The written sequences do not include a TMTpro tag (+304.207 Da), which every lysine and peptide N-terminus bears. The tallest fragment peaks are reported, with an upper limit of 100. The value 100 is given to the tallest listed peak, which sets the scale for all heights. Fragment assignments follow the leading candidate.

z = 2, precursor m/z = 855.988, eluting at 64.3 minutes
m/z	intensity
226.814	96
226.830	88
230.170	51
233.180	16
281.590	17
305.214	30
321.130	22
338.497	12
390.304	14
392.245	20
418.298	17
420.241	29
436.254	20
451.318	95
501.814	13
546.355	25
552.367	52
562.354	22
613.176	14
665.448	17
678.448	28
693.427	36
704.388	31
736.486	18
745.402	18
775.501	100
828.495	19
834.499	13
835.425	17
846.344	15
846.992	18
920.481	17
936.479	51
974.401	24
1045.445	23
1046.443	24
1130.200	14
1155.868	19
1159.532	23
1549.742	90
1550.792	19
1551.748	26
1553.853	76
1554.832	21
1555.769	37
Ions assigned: 451.318 [y1 +K], 678.448 [y3 +NI], 775.501 [y4 +P], 420.241 [b1 +D], 704.388 [b4 +GLN], 835.425 [b5 +M], 936.479 [b6 +T], 392.245 [a1], 562.354 [a3], 846.992 [p-H2O 2+], 305.214 [whole tag]
Assignment: DGLNMTPNIK, 0.99
PTMs: only the fixed ones
Share of listed intensity explained: 31%
Bonds covered: 6 of 9
Protein's organism: Bdellovibrio bacteriovorus
Neutral mass: 1709.961 Da

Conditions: Organism(s): Bdellovibrio bacteriovorus HD100. Sample details: strain: HD100 and K-12 MG1655; material: cell pellet; genotype: wild type; medium: Ca/HEPES buffer. Protease used: trypsin. The mass spectrometer used for acquisition was Orbitrap Fusion Lumos.